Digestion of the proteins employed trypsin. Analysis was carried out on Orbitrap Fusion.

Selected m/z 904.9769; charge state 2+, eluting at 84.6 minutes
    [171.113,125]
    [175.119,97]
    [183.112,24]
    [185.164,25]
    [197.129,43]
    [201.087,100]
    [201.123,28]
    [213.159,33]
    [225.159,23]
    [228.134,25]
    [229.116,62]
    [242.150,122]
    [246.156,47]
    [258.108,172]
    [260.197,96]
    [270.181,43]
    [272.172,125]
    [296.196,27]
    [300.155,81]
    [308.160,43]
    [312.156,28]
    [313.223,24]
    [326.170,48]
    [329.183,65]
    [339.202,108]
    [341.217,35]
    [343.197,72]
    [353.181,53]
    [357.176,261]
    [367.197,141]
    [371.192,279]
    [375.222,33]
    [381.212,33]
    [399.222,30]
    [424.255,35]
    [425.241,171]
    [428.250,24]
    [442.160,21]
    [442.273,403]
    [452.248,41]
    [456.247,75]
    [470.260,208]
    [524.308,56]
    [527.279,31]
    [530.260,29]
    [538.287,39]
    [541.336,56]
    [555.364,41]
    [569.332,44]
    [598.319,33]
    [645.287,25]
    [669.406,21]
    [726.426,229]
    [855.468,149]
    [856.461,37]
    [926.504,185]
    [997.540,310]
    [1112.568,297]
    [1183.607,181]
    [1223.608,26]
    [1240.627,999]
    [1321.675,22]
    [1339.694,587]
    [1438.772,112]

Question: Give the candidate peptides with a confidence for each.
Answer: LGAEVVGADAAEGNLPVAR
Confidence: 99%

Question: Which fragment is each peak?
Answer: y13 at 1240.627, y14 at 1339.694, y4 at 442.273, y10 at 997.540, y11 at 1112.568, b4 at 371.192, internal GAEV at 357.176, y7 at 726.426, b5 at 470.260, y9 at 926.504, y12 at 1183.607, internal GAE at 258.108, y8 at 855.468, b2 at 171.113, b3 at 242.150, y15 at 1438.772, internal AE at 201.087, y1 at 175.119, internal AEV at 300.155, a4 at 343.197, internal EV at 229.116, a6 at 541.336, b4-18 at 353.181, y2 at 246.156, b6 at 569.332, internal PV at 197.129, b5-18 at 452.248, y5 at 555.364, internal NLPV at 424.255, internal AEVV at 399.222, internal EV-28 at 201.123, y13-17 at 1223.608, internal NL at 228.134, y14-18 at 1321.675, y6 at 669.406

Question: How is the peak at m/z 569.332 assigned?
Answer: The m/z 569.332 peak is b6, meaning the first 6 residues (LGAEVV), charge 1+.

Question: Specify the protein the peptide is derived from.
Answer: Ubiquinone biosynthesis O-methyltransferase (ubiG, Q5LWM6, Ruegeria pomeroyi), residues 84 to 102.

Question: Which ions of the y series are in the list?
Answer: y1, y2, y4, y5, y6, y7, y8, y9, y10, y11, y12, y13, y14 and y15.

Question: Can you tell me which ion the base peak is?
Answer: m/z 1240.627 represents y13, namely the last 13 residues (GADAAEGNLPVAR), charge 1+.